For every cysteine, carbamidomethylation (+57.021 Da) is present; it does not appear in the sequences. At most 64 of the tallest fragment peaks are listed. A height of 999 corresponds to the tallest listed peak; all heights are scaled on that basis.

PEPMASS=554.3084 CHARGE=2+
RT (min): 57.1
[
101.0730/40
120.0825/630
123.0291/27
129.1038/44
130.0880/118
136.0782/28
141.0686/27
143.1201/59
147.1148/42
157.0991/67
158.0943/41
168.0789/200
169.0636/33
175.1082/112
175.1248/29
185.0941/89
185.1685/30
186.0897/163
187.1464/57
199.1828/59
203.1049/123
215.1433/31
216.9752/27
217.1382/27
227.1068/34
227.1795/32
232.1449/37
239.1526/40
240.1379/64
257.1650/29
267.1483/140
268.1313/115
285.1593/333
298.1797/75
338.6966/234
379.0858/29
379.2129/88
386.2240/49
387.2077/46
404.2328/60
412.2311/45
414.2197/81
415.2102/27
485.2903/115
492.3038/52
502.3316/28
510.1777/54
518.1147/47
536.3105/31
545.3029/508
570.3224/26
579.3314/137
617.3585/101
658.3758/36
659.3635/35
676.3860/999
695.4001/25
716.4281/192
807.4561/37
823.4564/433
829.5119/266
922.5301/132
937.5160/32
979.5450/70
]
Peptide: QGVFPSIFGR [99%]
Chemical formula: C52H78N14O13 | Matched intensity: 70% | Cleavages seen: 8 of 9 | Protein match: Arginine-ornithine antiporter (arcD, A0AAW9K157) | Residues: 325-334 | Protein's organism: Carnobacterium maltaromaticum | Residues the ladder does not order: G9-R10
Peak labels: 101.0730: a1 | 120.0825: Imm-F | 129.1038: int. GV-CO | 157.0991: int. GV | 158.0943: a2 | 168.0789: b2-H2O | 169.0636: b2-NH3 | 185.0941: int. PS | 186.0897: b2 | 232.1449: y2 | 257.1650: a3 | 267.1483: b3-H2O | 268.1313: b3-NH3 | 285.1593: b3 | 298.1797: int. PSI | 338.6966: y6(2+) | 379.2129: y3 | 412.2311: y7(2+) | 414.2197: b4-H2O | 492.3038: y4 | 545.3029: prec-H2O(2+) | 579.3314: y5 | 658.3758: y6-H2O | 659.3635: y6-NH3 | 676.3860: y6 | 823.4564: y7 | 922.5301: y8 | 979.5450: y9

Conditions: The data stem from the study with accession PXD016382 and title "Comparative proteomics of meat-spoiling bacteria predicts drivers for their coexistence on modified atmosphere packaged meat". Conditions of this sample: material: bacterial cells; medium: meat simulation medium; time: exponential growth phase. Cleavage enzyme: trypsin. Acquired on Q Exactive HF-X with HCD.